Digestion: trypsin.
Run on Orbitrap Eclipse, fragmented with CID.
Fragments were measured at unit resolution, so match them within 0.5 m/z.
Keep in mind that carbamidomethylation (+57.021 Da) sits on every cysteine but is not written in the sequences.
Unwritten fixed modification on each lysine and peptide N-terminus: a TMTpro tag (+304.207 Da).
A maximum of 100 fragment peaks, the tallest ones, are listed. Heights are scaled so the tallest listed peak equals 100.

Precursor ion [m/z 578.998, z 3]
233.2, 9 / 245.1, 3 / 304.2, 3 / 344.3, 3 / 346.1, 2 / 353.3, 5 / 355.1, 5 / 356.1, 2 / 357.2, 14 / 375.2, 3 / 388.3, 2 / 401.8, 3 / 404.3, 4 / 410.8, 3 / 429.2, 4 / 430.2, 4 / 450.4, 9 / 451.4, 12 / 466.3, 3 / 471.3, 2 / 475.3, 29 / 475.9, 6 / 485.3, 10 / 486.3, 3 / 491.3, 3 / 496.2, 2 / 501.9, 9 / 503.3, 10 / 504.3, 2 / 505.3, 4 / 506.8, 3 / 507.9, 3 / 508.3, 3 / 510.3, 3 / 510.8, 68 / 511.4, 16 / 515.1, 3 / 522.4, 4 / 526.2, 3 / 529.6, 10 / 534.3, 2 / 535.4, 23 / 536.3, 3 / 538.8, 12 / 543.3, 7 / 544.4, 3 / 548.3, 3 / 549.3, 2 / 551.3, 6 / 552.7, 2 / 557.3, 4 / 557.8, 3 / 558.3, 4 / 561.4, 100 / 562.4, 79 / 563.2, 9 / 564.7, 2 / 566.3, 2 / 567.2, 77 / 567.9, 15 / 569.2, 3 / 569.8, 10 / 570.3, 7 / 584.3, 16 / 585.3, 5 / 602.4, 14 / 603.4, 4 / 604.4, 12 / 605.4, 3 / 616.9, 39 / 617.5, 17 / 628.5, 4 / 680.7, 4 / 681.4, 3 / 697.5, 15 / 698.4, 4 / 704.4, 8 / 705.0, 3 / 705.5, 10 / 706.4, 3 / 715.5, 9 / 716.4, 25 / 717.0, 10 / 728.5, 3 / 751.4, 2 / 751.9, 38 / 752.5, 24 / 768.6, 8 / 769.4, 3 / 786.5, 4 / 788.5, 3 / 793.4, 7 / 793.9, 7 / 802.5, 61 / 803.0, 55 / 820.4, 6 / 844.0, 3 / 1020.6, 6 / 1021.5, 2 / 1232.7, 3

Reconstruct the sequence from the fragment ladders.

The precursor ion (m/z 578.998, charge 3+) has a neutral mass of 1733.972 Da.

The y ions, taken from the C-terminus, build up from water plus a proton (19.018):
y2 233.2: +214.2 = a gap that fits D + V, or L/I + T (order open)
y3 304.2: +71.0 = A
y4 375.2: +71.0 = A
y5 503.3: +128.1 = Q
y6 602.4: +99.1 = V
y7 715.5: +113.1 = L/I
y8 786.5: +71.0 = A
Gap between the last y ion and the whole peptide (MH+): 948.5 = a stretch that the mass alone does not identify

Take a proton (1.007) as the start and read the b series from the N-terminus:
b1 404.3: +403.3 = V with the terminal +304.21
b2 491.3: +87.0 = S
b3 604.4: +113.1 = L/I
b4 705.5: +101.1 = T
b5 820.4: +114.9 = D
b7 1020.6: +200.2 = a gap that fits A + E, or L/I + S, or T + V (order open)
b9 1232.7: +212.1 = a gap that fits D + P, or L/I + V (order open)

Between the cleavages of b 820.4 and y 786.5, by the precursor mass: 129.1 = E

Sequence with mass gaps: VSLTDEALVQAA<gap 214.2>. Any L could be I.

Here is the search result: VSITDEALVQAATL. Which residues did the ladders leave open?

214.2 Da is TL, whose residues add up to 214.132.
Calculated mass 1733.974 Da; observed 1733.972 Da.

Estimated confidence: secure, 99%
Explained peaks:
ion	m/z
y2	233.2
y3	304.2
y4	375.2
y5	503.3
y6	602.4
y7	715.5
y8	786.5
b1	404.3
b2	491.3
b3	604.4
b4	705.5
b5	820.4
b6++	475.3
b7	1020.6
b7++	510.8
b8++	567.2
b9	1232.7
b9++	616.9
b11++	716.4
b12++	751.9
b13++	802.5
y4-H2O	357.2
y5-H2O	485.3
y6-H2O	584.3
y7-H2O	697.5
b7-H2O++	501.9
y5 iso1	504.3
y6 iso1	603.4
b3 iso1	605.4
y7-H2O iso1	698.4
b4 iso1	706.4
b7 iso1	1021.5